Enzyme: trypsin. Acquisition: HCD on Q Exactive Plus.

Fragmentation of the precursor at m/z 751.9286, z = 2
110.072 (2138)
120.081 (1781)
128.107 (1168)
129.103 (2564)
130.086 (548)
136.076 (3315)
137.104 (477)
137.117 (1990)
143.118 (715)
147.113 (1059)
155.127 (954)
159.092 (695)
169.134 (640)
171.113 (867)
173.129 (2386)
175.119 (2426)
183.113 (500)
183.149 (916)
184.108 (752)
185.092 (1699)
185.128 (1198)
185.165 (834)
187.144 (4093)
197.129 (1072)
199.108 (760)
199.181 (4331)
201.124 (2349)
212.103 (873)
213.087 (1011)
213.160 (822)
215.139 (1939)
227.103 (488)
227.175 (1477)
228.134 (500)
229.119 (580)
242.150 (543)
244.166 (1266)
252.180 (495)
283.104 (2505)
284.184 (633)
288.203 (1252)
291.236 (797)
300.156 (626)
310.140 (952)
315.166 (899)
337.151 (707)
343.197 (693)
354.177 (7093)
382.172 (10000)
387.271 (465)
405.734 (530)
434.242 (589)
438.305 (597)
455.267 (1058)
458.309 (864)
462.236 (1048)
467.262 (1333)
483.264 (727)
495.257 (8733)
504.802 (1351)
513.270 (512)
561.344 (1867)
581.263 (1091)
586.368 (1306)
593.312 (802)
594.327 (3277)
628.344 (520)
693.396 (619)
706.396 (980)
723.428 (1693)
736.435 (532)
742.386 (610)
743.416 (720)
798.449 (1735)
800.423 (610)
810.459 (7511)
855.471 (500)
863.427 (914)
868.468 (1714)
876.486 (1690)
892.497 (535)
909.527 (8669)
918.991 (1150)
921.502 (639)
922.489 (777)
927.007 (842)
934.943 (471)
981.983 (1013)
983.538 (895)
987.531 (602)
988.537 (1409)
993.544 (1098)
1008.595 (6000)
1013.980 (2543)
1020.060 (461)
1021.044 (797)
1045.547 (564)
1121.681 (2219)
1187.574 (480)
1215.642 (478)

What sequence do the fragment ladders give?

The precursor, m/z 751.9286 with charge state 2+, has neutral mass 1501.843 Da.

In the y series, reading runs from the C-terminus and begins at water plus a proton (19.018):
y1 175.119: +156.101 = R
y2 288.203: +113.084 = L/I
y3 387.271: +99.068 = V
y4 458.309: +71.038 = A
y5 586.368: +128.059 = Q
y6 723.428: +137.060 = H
y7 810.459: +87.031 = S
y8 909.527: +99.068 = V
y9 1008.595: +99.068 = V
y10 1121.681: +113.086 = L/I
MH+ minus the last y ion: 381.17 = an unresolved gap

With a proton (1.007) as the starting point, the b ladder from the N-terminus reads:
b 283.104: +282.097 = an unresolved gap
b 382.172: +99.068 = V
b 495.257: +113.085 = L/I
b 594.327: +99.070 = V
b 693.396: +99.069 = V
b 1045.547: +352.151 = an unresolved gap
b 1215.642: +170.095 = a gap that may be A + V, or G + L/I (this step gives no order)
What is left from the last b ion to MH+ less water: 269.20 = a gap that may be L/I + R (this step gives no order)

Sequence with mass gaps: [282.097]VLVVSHQAVLR. L is written for L/I.

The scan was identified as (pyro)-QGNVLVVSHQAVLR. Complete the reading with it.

282.097: (pyro)-QGN, 282.096 by calculation
Its calculated mass is 1501.837 Da, and the precursor gives 1501.843.

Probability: 99%
Fragment annotation: immonium H (110.072) | AV-CO internal (143.118) | AV internal (171.113) | y1 (175.119) | VL-CO internal (185.165) | VL internal (213.160) | b3 (283.104) | y2 (288.203) | a4 (354.177) | b4 (382.172) | y3 (387.271) | y7^2+ (405.734) | y8^2+ (455.267) | y4 (458.309) | a5 (467.262) | b5 (495.257) | y9^2+ (504.802) | y10^2+ (561.344) | y5 (586.368) | b6 (594.327) | b7 (693.396) | y6-NH3 (706.396) | y6 (723.428) | precursor-NH3^2+ (743.416) | y7 (810.459) | y8-NH3 (892.497) | y8 (909.527) | y9 (1008.595) | b10 (1045.547) | y10 (1121.681) | b12 (1215.642)